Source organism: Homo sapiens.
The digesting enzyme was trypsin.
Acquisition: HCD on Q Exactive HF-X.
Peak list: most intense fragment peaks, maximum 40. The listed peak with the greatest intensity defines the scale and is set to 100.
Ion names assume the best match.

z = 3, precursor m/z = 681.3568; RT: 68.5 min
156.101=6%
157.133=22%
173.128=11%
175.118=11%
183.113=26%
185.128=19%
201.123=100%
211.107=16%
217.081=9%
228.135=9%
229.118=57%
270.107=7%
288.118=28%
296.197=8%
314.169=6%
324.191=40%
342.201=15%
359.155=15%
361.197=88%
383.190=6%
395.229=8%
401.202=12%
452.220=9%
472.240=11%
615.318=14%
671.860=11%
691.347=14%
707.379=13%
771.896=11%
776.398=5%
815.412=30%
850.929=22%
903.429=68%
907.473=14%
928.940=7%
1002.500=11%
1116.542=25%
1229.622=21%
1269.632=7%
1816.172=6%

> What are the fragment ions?
y1 +R 175.118
y2 +W 361.197
y5 +KSD 691.347
y7 +PD 903.429
y7^2+ 452.220
y8 +V 1002.500
y9 +N 1116.542
y10 +L 1229.622
y10^2+ 615.318
y11^2+ +I 671.860
y12^2+ +A 707.379
y13^2+ +E 771.896
y14^2+ +S 815.412
y15^2+ +A 850.929
y16^2+ +L 907.473
b2 +EV 229.118
b3 +L 342.201
b2-18 211.107
b3-18 324.191
b4-18 395.229
a2 201.123
int LA-28 157.133
int LA 185.128
int SE 217.081
int LN 228.135
int ASE-18 270.107
int ASE 288.118
int EAI 314.169
int ASEA 359.155
int LASE 401.202

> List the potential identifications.
* EVLASEAILNVPDKSDWR | very high, 99%